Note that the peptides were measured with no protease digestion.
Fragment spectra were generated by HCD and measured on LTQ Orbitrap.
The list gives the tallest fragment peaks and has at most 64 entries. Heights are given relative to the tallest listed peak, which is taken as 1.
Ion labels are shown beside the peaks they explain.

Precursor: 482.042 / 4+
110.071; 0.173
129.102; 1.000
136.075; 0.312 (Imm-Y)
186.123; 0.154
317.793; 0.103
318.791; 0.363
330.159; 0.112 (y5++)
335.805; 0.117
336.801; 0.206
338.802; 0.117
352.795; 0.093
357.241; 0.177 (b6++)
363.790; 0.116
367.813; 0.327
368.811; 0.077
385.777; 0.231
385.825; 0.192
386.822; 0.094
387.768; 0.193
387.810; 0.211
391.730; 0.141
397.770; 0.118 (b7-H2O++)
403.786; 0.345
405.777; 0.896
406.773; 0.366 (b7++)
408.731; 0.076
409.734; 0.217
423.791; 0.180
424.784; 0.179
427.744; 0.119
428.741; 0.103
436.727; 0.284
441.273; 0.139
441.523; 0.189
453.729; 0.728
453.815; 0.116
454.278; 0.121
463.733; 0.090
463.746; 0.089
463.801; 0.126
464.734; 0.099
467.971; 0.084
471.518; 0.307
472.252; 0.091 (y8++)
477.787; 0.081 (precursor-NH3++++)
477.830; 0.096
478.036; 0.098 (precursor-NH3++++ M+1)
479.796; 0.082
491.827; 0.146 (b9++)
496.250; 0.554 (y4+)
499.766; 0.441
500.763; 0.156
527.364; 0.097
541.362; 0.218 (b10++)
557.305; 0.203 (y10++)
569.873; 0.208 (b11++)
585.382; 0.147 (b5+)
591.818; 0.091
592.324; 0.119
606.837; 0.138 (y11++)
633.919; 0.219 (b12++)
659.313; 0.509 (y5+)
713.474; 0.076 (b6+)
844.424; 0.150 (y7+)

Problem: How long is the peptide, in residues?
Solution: Length: 17 residues.

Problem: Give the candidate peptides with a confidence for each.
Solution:
1. AKRTKKVGIVGKYGTRY: 98%

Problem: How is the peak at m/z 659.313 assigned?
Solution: Assignment for m/z 659.313: y5+, i.e. the last 5 residues (YGTRY), charge 1+.

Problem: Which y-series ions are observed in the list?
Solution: y4, y5, y7, y8, y10 and y11.

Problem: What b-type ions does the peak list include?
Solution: b5, b6, b7, b9, b10, b11 and b12.

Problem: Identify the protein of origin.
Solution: Large ribosomal subunit protein eL43 (RPL37A, P61513), residues 2 to 18.